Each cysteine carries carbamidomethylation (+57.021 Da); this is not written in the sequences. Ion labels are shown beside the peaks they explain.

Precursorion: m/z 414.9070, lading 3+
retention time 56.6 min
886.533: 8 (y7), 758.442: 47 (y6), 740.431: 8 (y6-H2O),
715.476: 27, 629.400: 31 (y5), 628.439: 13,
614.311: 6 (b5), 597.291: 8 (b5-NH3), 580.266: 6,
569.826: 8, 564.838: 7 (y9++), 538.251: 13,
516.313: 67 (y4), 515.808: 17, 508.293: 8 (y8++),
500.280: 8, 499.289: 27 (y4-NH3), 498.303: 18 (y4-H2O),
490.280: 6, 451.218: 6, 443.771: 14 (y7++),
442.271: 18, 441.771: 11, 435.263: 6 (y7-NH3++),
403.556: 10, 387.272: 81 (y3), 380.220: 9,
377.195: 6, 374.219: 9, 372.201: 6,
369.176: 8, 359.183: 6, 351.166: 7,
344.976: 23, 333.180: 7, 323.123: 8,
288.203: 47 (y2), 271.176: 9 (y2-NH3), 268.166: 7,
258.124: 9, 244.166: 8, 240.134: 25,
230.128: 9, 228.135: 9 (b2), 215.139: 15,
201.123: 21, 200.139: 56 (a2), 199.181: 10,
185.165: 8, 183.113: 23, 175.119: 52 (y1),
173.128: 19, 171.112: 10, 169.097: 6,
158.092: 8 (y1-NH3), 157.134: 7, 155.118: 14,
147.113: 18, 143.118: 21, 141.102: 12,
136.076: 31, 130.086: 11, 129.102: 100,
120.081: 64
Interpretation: NLEKELEVLR
Posterior probability: 99%
PTMs: none
Error: +1.0 ppm
Matched intensity: 43%
Source protein: Kelch-like protein 12 (klhl12, A0A2B4SW58)
Protein's organism: Stylophora pistillata
Residues whose order the peaks leave open: none

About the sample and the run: Sample origin: Stylophora pistillata. Peptides were produced with trypsin as the protease. Fragmentation technique: HCD.